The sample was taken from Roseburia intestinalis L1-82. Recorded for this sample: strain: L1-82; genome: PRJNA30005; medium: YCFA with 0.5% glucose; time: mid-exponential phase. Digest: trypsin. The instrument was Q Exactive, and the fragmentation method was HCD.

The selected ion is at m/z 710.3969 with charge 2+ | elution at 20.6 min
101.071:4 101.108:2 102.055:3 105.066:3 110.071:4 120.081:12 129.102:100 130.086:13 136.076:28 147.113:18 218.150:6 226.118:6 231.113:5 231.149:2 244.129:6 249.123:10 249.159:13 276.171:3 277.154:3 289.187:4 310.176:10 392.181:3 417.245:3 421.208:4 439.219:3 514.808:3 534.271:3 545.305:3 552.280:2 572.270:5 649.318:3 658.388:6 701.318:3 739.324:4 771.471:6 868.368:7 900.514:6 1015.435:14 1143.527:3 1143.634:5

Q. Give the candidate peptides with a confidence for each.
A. LYDKELLQQAAK
Certainty: very high, 99%
Also possible: none found

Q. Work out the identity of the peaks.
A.
| m/z | ion |
|---|---|
| 101.07 | Imm-Q |
| 101.11 | Imm-K |
| 102.06 | Imm-E |
| 129.10 | y1-H2O+ |
| 130.09 | y1-NH3+ |
| 136.08 | Imm-Y |
| 147.11 | y1+ |
| 218.15 | y2+ |
| 249.16 | a2+ |
| 277.15 | b2+ |
| 289.19 | y3+ |
| 392.18 | b3+ |
| 417.25 | y4+ |
| 514.81 | y9++ |
| 545.31 | y5+ |
| 649.32 | b5+ |
| 658.39 | y6+ |
| 771.47 | y7+ |
| 900.51 | y8+ |
| 1143.63 | y10+ |
Further peaks fit a co-eluting peptide: EFKFENADEYK (2+), giving y2+ 310.18, y3+ 439.22, b4+ 552.28, y6+ 739.32, y7+ 868.37, y8+ 1015.44, y9+ 1143.53